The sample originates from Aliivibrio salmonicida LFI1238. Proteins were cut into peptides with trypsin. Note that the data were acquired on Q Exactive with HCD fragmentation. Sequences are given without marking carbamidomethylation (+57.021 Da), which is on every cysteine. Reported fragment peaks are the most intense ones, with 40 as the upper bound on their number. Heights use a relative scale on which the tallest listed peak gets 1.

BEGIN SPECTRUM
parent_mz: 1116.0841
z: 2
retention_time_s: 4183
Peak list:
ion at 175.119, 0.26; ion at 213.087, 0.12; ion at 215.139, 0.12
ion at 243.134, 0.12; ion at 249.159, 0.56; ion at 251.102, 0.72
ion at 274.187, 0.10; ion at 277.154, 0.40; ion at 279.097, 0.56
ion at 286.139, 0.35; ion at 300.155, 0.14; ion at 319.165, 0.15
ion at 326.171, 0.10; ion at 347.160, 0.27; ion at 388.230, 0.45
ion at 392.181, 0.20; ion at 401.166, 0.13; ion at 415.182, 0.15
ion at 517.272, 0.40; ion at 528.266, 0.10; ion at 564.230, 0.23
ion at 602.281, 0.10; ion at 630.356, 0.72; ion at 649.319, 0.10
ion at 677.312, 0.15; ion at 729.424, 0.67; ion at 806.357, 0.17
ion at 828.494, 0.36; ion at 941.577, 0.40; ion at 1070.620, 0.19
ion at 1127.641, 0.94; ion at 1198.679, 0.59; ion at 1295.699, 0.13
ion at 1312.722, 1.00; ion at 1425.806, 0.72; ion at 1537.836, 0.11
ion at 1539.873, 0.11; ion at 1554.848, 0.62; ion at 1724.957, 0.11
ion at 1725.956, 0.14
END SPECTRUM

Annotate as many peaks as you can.
y1: 175.119
internal LE-CO: 215.139
internal LE: 243.134
internal YL-CO: 249.159
a2: 251.102
y2: 274.187
internal YL: 277.154
b2: 279.097
internal LDG: 286.139
internal GLE: 300.155
y3: 388.230
b3: 392.181
internal DGLE: 415.182
y4: 517.272
b5: 564.230
y5: 630.356
a6: 649.319
b6: 677.312
y6: 729.424
b7: 806.357
y7: 828.494
y8: 941.577
y9: 1070.620
y10: 1127.641
y11: 1198.679
y12-NH3: 1295.699
y12: 1312.722
y13: 1425.806
y14: 1554.848
y16: 1724.957
y16 M+1: 1725.956

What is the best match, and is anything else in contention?
DYLDGLELNAGELVVLENVR, high

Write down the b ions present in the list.
b2, b3, b5, b6 and b7.

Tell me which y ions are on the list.
y1, y2, y3, y4, y5, y6, y7, y8, y9, y10, y11, y12, y13, y14 and y16.

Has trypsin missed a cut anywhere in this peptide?
No missed sites.